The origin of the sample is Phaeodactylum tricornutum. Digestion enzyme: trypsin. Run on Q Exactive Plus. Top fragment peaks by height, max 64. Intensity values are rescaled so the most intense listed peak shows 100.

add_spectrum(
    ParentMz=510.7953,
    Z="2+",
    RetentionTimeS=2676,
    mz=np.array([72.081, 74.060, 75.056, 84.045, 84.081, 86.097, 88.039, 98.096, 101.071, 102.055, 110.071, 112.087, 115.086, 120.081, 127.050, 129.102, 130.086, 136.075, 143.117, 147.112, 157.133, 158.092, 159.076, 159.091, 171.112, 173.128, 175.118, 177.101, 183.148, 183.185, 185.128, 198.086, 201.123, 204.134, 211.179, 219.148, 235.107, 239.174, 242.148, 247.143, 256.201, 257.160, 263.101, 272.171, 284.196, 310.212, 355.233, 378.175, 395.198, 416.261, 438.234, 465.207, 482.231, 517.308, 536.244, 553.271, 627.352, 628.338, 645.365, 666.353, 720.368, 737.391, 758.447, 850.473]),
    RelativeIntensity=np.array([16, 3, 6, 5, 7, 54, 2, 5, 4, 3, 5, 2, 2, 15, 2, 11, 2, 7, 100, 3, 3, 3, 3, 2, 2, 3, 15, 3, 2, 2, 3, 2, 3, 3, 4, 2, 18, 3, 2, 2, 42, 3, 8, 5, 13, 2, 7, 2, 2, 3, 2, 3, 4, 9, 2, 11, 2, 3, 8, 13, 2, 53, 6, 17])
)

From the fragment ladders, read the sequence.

With m/z 510.7953 and charge 2+, the precursor has a neutral mass of 1019.576 Da.

The y series goes from the C-terminus, and its starting value is water plus a proton (19.018):
y1 175.118: +156.100 = R
y3 395.198: +220.080 = a gap, perhaps G + Y
y4 482.231: +87.033 = S
y5 553.271: +71.040 = A
y6 666.353: +113.082 = L/I
y7 737.391: +71.038 = A
y8 850.473: +113.082 = L/I
MH+ minus the last y ion: 170.11 = L/I with the terminal +57.02

The b series is read from the N-terminus and starts from a proton (1.007):
b1 171.112: +170.105 = L/I with the terminal +57.02
b2 284.196: +113.084 = L/I
b3 355.233: +71.037 = A

Partial sequence: (+57.02)-LLALAS{220.080}R. L is written for L/I.

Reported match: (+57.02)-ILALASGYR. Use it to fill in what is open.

- GY: calculated 220.085, observed 220.080
The whole peptide comes to 1019.576 Da, against 1019.576 measured.

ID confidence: 0.85
Fragment annotation:
86.10  imm(L/I)
112.09  imm(R-NH3)
136.08  imm(Y)
143.12  a(1)+
157.13  internal-LA-CO
158.09  y(1)-NH3+
159.08  internal-AS
171.11  b(1)+
175.12  y(1)+
185.13  internal-LA
256.20  a(2)+
284.20  b(2)+
355.23  b(3)+
378.18  y(3)-NH3+
395.20  y(3)+
465.21  y(4)-NH3+
482.23  y(4)+
536.24  y(5)-NH3+
553.27  y(5)+
666.35  y(6)+
720.37  y(7)-NH3+
737.39  y(7)+
850.47  y(8)+